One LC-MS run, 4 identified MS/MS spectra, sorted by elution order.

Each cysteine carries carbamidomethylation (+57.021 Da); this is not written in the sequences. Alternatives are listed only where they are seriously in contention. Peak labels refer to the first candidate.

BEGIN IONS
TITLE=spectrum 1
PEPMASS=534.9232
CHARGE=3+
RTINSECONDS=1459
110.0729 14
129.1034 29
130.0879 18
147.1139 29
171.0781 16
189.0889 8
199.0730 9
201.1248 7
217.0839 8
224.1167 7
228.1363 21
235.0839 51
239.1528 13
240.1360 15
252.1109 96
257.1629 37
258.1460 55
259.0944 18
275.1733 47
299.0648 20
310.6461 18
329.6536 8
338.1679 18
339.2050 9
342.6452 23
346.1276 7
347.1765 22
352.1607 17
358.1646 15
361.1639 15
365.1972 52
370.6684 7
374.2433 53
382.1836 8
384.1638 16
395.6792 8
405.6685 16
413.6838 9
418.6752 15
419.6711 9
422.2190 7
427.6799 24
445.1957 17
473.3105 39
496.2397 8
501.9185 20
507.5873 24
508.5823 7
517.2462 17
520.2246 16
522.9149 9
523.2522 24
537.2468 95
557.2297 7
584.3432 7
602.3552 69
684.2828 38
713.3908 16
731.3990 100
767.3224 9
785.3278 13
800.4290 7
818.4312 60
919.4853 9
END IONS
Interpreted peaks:
147.1139 → y1 +K
275.1733 → y2 +Q
374.2433 → y3 +V
473.3105 → y4 +V
602.3552 → y5 +E
731.3990 → y6 +E
818.4312 → y7 +S
919.4853 → y8 +T
252.1109 → b2 +NH
365.1972 → b3 +L
422.2190 → b4 +G
537.2468 → b5 +D
684.2828 → b6 +M[+15.9949]
342.6452 → b6++
785.3278 → b7 +T
129.1034 → y1-H2O
130.0879 → y1-NH3
257.1629 → y2-H2O
258.1460 → y2-NH3
584.3432 → y5-H2O
713.3908 → y6-H2O
800.4290 → y7-H2O
235.0839 → b2-NH3
520.2246 → b5-NH3
767.3224 → b7-H2O
384.1638 → b7-H2O++
427.6799 → b8-H2O++
224.1167 → a2
171.0781 → int TS-H2O
189.0889 → int TS
199.0730 → int SE-H2O
217.0839 → int SE
228.1363 → int VQ
259.0944 → int EE
346.1276 → int SEE
358.1646 → int EEV
445.1957 → int SEEV
110.0729 → H immonium
Proposed peptide: NHLGDM[+15.9949]TSEEVVQK (firm)
Explained intensity: 77%

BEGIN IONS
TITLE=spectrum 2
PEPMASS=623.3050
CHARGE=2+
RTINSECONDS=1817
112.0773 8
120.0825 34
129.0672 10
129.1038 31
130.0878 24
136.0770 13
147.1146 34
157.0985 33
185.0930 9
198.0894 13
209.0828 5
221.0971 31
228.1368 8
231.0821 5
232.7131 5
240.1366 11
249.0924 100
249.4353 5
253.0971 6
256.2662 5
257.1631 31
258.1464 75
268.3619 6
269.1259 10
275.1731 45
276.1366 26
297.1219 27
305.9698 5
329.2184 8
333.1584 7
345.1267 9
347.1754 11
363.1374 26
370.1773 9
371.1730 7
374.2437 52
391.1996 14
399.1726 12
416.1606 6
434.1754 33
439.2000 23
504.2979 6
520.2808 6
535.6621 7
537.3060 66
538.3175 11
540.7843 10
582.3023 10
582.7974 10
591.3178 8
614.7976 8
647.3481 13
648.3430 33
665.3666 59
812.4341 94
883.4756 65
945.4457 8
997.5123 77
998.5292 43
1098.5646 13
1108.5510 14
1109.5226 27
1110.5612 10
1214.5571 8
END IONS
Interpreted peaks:
147.1146 → y1 +K
275.1731 → y2 +Q
374.2437 → y3 +V
537.3060 → y4 +Y
665.3666 → y5 +Q
812.4341 → y6 +F
883.4756 → y7 +A
997.5123 → y8 +N
1098.5646 → y9 +T
249.0924 → b2 +M[+15.9949]T
363.1374 → b3 +N
434.1754 → b4 +A
129.1038 → y1-H2O
130.0878 → y1-NH3
257.1631 → y2-H2O
258.1464 → y2-NH3
520.2808 → y4-NH3
648.3430 → y5-NH3
540.7843 → y9-H2O++
185.0930 → b2-CH4SO
231.0821 → b2-H2O
345.1267 → b3-H2O
370.1773 → b4-CH4SO
416.1606 → b4-H2O
221.0971 → a2
614.7976 → prec-NH3++
228.1368 → int VQ
276.1366 → int FQ
333.1584 → int NAF
347.1754 → int AFQ
391.1996 → int QYV
439.2000 → int FQY
120.0825 → F immonium
136.0770 → Y immonium
Proposed peptide: M[+15.9949]TNAFQYVQK (firm)
Explained intensity: 76%

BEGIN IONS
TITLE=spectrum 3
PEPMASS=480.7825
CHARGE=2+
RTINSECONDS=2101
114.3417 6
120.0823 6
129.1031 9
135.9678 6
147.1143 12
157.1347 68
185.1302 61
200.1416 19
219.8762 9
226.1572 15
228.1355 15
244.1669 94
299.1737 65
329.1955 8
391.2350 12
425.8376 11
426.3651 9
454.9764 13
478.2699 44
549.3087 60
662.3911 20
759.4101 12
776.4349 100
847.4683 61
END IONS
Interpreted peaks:
147.1143 → y1 +K
244.1669 → y2 +P
391.2350 → y3 +F
478.2699 → y4 +S
549.3087 → y5 +A
662.3911 → y6 +L
776.4349 → y7 +N
847.4683 → y8 +A
185.1302 → b2 +IA
299.1737 → b3 +N
129.1031 → y1-H2O
226.1572 → y2-H2O
759.4101 → y7-NH3
157.1347 → a2
200.1416 → int NL-CO
228.1355 → int NL
120.0823 → F immonium
Proposed peptide: IANLASFPK (firm)
Explained intensity: 91%

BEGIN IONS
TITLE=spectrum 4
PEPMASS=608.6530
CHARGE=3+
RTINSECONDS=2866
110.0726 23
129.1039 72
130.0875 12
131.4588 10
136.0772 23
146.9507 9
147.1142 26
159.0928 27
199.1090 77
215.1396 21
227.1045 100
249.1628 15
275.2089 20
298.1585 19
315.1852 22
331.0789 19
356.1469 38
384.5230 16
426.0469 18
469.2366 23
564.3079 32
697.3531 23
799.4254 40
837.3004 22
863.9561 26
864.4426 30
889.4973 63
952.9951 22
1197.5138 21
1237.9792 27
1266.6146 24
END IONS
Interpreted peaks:
147.1142 → y1 +K
275.2089 → y2 +K
889.4973 → y6
564.3079 → y8++ +TH
799.4254 → y12++
863.9561 → y13++ +E
227.1045 → b2 +PE
356.1469 → b3 +E
469.2366 → b4 +I
697.3531 → b6 +LD
129.1039 → y1-H2O
130.0875 → y1-NH3
199.1090 → a2
315.1852 → int WK
110.0726 → H immonium
159.0928 → W immonium
Proposed peptide: PEEILDTHWELWKK (firm)
Explained intensity: 68%

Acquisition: The biological material was derived from Homo sapiens. The technique used to fragment the peptides was HCD.